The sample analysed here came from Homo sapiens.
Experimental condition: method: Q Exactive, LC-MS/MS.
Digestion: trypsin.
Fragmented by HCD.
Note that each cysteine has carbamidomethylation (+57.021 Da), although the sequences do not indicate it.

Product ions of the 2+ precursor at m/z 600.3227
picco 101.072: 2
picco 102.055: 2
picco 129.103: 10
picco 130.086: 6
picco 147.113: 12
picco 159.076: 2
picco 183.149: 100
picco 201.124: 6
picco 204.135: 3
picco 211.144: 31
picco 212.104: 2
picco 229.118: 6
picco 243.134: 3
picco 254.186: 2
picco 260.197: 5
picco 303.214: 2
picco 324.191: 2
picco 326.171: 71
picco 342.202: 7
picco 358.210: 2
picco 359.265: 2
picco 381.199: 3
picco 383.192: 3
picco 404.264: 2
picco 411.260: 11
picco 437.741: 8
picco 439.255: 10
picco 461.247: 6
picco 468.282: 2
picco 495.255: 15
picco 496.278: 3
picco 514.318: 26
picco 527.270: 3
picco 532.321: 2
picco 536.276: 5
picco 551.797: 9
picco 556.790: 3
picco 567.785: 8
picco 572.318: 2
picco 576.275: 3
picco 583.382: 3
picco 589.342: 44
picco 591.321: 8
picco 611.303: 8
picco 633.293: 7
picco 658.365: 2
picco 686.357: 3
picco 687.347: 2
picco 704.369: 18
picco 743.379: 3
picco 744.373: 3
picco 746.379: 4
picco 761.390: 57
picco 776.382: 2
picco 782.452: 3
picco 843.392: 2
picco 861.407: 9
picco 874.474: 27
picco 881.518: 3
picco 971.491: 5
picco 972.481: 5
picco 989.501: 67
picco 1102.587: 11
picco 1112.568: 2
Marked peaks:
y1 +K: 147.113
y2 +R: 303.214
y3 +T: 404.264
y4 +Q: 532.321
y5 +G: 589.342
y6 +N(deam): 704.369
y7 +G: 761.390
y7^2+: 381.199
y8 +L: 874.474
y8^2+: 437.741
y9 +D: 989.501
y9^2+: 495.255
y10 +I: 1102.587
y10^2+: 551.797
b2 +PI: 211.144
b3 +D: 326.171
b4 +L: 439.255
b5 +G: 496.278
b6 +N(deam): 611.303
b10^2+: 527.270
y1-18: 129.103
y1-17: 130.086
y5-17: 572.318
y6-18: 686.357
y6-17: 687.347
y7-18: 743.379
y9-18: 971.491
y9-17: 972.481
a2: 183.149
a4: 411.260
a5: 468.282
precursor-18^2+: 591.321
ID-28 internal: 201.124
ID internal: 229.118
IDL internal: 342.202
immonium Q: 101.072
First choice: PIDLGN(deam)GQTRK
Chance of being right: 0.99
Molecular formula: C50H86N16O18 | Bond coverage: 10 of 10 | Protein match: Fumarylacetoacetase (FAH, P16930) | Species: Homo sapiens | Measured neutral mass: 1198.631 Da | Order not fixed by the main ion series: none